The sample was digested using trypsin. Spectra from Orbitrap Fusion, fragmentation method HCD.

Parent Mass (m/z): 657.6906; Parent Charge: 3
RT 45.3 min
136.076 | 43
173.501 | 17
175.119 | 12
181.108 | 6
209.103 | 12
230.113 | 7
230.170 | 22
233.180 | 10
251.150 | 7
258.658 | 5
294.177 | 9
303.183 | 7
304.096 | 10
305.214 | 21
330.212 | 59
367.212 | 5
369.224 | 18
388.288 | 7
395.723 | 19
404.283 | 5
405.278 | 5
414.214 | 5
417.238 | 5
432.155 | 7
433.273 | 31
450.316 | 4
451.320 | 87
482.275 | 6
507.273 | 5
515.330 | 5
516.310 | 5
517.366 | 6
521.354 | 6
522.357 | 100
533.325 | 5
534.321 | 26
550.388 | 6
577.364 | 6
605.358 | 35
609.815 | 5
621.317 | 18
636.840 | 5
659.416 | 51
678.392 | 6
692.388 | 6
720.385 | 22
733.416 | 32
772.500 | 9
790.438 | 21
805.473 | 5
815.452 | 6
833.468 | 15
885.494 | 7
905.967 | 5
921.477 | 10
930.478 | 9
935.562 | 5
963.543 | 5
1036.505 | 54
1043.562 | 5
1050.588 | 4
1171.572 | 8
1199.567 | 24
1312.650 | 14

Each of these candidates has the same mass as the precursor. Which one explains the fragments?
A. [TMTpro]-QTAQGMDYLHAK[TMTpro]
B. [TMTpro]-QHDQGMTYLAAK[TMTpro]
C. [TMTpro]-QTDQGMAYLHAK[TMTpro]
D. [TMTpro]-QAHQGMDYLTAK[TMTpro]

A; [TMTpro]-QTAQGMDYLHAK[TMTpro]. The number of matched b and y ions is 16 for A, 3 for B, 11 for C and 3 for D.

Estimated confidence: 99%
Assignments: imm(Y) = 136.08 | internal-HA-CO = 181.11 | internal-HA = 209.10 | internal-LH = 251.15 | internal-GMD = 304.10 | cleaved tag = 305.21 | y3²⁺ = 330.21 | a1 = 405.28 | internal-YLH = 414.21 | internal-QGMD = 432.16 | b1 = 433.27 | y1 = 451.32 | b2-H2O = 516.31 | y2 = 522.36 | b2 = 534.32 | a3 = 577.36 | b3 = 605.36 | y3 = 659.42 | b4 = 733.42 | y4 = 772.50 | b5 = 790.44 | b6 = 921.48 | y5 = 935.56 | b7 = 1036.51 | y6 = 1050.59 | a8 = 1171.57 | b8 = 1199.57 | b9 = 1312.65